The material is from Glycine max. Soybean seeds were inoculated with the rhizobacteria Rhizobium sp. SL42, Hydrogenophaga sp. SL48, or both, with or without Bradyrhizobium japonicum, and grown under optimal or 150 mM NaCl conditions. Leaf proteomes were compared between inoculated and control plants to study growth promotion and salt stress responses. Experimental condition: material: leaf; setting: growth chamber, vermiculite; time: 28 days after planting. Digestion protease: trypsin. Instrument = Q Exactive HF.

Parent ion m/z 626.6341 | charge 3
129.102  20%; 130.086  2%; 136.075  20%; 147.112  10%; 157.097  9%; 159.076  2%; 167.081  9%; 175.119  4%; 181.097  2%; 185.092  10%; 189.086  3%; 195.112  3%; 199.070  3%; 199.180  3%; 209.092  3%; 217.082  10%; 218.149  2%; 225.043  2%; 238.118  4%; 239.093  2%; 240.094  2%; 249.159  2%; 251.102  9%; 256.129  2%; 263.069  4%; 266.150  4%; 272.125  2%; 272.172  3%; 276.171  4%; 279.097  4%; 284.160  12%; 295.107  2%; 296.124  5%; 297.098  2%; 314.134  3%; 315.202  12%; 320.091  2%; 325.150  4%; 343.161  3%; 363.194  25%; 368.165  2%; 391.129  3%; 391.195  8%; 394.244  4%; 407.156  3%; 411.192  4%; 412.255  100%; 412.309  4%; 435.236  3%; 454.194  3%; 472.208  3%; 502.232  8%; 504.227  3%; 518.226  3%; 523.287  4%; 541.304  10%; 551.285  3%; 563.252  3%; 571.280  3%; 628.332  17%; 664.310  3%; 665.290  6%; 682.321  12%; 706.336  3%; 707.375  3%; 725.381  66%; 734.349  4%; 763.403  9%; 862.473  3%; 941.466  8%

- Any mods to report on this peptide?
  None.

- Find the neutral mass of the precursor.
  1876.880 Da; that is (m/z − 1.00728) times 3.

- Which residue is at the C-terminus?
  K = lysine.

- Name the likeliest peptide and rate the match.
  1. FKDYQPSASEPSEPPAK (almost certain)

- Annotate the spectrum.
  y1+ +K (147.112) | y2+ +A (218.149) | y3+ +P (315.202) | y4+ +P (412.255) | y5+ +E (541.304) | y6+ +S (628.332) | y7+ +P (725.381) | y7++ (363.194) | y9+ +SE (941.466) | b2+ +FK (276.171) | b3+ +D (391.195) | b5+ +YQ (682.321) | y1-H2O+ (129.102) | y1-NH3+ (130.086) | y4-H2O+ (394.244) | y5-H2O+ (523.287) | y7-H2O+ (707.375) | b5-H2O+ (664.310) | b5-NH3+ (665.290) | b9-NH3++ (504.227) | PS-CO internal (157.097) | SA internal (159.076) | PS-H2O internal (167.081) | PS internal (185.092) | SE-CO internal (189.086) | PP internal (195.112) | SE-H2O internal (199.070) | SE internal (217.082) | PSA-H2O internal (238.118) | DY-CO internal (251.102) | PSA internal (256.129) | PPA internal (266.150) | DY internal (279.097) | SEP-H2O internal (296.124) | SEP internal (314.134) | PSAS internal (343.161) | DYQ internal (407.156) | imm(Y) (136.075)

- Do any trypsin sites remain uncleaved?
  1, on the C-terminal side of K2.

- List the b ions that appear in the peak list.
  b2, b3 and b5.

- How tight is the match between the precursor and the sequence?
  Using the theoretical m/z of 626.6354, one obtains an error of -2.0 ppm.

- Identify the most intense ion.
  m/z 412.255 = y4+; the last 4 residues (PPAK), charge 1+.